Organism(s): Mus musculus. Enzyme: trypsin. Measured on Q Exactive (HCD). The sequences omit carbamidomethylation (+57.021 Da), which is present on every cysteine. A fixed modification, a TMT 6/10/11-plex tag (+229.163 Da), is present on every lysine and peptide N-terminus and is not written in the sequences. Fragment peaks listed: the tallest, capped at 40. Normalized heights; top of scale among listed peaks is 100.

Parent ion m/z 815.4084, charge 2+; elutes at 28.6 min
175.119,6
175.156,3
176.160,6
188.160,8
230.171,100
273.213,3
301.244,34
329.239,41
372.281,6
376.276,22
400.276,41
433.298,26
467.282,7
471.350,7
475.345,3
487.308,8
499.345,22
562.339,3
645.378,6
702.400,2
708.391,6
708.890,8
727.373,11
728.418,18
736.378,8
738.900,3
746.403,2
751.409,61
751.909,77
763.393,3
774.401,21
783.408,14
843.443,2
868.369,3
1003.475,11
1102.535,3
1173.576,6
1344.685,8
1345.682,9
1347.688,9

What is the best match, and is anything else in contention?
1) VAVCDM(+15.99)M(+15.99)EGK [near certain, 99%]

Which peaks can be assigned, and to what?
intact tag 230.171
b1 329.239
b2 400.276
a1 301.244
y2 433.298
b3 499.345
y1 376.276
b5 774.401
precursor-CH4SO++ 783.408
a3 471.350
y4-CH4SO 645.378
a2 372.281
y3 562.339
a5 746.403